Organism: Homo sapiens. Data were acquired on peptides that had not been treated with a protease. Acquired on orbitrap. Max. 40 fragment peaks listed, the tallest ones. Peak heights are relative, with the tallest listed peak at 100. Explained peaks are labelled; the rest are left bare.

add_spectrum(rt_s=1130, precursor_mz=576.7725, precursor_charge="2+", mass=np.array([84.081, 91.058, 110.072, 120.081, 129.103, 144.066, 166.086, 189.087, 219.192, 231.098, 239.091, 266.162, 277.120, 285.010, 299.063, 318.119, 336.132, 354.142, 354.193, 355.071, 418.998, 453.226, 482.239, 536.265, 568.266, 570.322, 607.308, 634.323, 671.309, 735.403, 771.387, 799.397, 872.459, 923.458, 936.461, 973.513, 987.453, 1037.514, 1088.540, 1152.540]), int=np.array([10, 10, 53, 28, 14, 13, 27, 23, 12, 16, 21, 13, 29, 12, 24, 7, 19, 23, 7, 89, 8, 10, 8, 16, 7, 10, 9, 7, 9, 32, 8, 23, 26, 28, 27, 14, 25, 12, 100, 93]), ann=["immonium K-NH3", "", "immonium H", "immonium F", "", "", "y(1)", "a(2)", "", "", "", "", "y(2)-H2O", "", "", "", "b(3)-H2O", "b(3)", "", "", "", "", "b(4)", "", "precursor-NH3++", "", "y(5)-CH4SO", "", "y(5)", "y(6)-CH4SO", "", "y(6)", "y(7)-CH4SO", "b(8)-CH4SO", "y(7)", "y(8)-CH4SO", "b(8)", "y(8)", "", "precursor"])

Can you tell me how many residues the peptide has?
A total of 9 residues.

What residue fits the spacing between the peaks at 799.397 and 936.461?
The peaks are 137.064 apart, matching histidine (H) with residue mass 137.059.

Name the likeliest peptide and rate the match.
DTHKKM[+15.9949]TEF (firm)

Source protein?
Zinc finger CCCH-type with G patch domain-containing protein (ZGPAT, Q8N5A5), residues 523 to 531.

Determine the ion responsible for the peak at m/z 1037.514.
m/z 1037.514 = y(8); the last 8 residues (THKKMTEF), charge 1+.

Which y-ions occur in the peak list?
y1, y5, y6, y7 and y8.

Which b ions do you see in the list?
b3, b4 and b8.